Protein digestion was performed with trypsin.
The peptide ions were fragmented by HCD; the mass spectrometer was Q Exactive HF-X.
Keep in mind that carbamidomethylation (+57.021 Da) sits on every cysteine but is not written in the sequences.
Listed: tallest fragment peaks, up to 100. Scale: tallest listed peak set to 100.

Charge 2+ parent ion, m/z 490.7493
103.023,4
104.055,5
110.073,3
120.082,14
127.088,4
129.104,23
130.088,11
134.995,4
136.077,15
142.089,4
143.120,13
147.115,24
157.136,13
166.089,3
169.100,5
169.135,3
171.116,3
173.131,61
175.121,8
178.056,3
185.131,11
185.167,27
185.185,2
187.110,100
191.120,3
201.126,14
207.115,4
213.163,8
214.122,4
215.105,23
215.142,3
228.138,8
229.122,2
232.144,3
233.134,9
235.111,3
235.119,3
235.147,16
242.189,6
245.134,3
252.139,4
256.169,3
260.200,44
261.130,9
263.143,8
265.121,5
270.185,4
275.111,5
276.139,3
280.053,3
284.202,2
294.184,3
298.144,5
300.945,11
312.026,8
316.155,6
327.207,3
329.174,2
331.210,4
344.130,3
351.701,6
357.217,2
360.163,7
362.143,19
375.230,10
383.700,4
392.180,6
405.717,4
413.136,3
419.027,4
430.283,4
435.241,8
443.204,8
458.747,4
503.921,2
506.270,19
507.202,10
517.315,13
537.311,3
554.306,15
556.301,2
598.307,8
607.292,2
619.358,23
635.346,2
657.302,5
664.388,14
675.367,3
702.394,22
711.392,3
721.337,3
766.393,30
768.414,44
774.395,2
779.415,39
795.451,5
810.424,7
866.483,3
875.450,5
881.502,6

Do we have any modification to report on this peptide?
Yep: oxidation on M3.

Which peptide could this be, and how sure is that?
DVM[Oxidation]IMDLK (prob. 99%)

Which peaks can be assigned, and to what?
- y(1), 147.115
- y(2), 260.200
- y(3), 375.230
- y(4), 506.270
- y(5), 619.358
- y(6), 766.393
- y(6)++, 383.700
- b(2), 215.105
- b(3), 362.143
- y(1)-H2O, 129.104
- y(1)-NH3, 130.088
- y(2)-H2O, 242.189
- y(3)-H2O, 357.217
- y(6)-CH4SO, 702.394
- y(6)-CH4SO++, 351.701
- b(3)-CH4SO, 298.144
- b(3)-H2O, 344.130
- b(6)-CH4SO, 657.302
- a(2), 187.110
- p-CH4SO++, 458.747
- int. IMD, 360.163
- int. M[Oxidation]IMD, 507.202
- immonium M, 104.055
Probably mixed in: SIDFSVVGR (2+), giving y(1) 175.121, b(2) 201.126, y(2) 232.144, b(3) 316.155, y(3) 331.210, y(4) 430.283, y(5) 517.315, y(6) 664.388, y(7) 779.415